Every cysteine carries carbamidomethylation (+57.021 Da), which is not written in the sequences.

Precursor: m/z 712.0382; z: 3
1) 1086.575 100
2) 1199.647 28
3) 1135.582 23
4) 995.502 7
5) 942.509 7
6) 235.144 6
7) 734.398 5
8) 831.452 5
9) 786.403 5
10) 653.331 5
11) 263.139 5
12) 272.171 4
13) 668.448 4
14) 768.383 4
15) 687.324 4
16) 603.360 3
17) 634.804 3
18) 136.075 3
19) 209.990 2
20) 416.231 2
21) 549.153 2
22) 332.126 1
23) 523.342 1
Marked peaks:
1086.575,y10
1199.647,y11
235.144,a2
734.398,y6
831.452,y7
263.139,b2
603.360,y5
136.075,Y immonium
416.231,y7^2
Suggested sequence: YVVSGDDAKLPASPMAIMLR
Est. probability: 90%
Also possible: nothing close
Chemical formula: C94H156N24O28S2; Calculated monoisotopic mass: 2133.0962 Da; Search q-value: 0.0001; Observed mass: 2133.093 Da; Order not shown by the fragments: Y1-V2, V3-K9, P11-S13, A16-R20

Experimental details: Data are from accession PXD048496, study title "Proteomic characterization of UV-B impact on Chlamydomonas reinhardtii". This sample is of Chlamydomonas reinhardtii origin. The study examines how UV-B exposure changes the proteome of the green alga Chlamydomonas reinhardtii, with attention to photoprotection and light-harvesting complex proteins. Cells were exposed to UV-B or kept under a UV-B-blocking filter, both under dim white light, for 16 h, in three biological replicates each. Experimental condition: material: cells, membrane-enriched pellet; treatment: control (UV-B blocked); time: 16 h; medium: High Salt Medium. Cleavage enzyme: trypsin. For these measurements the instrument was Q Exactive HF.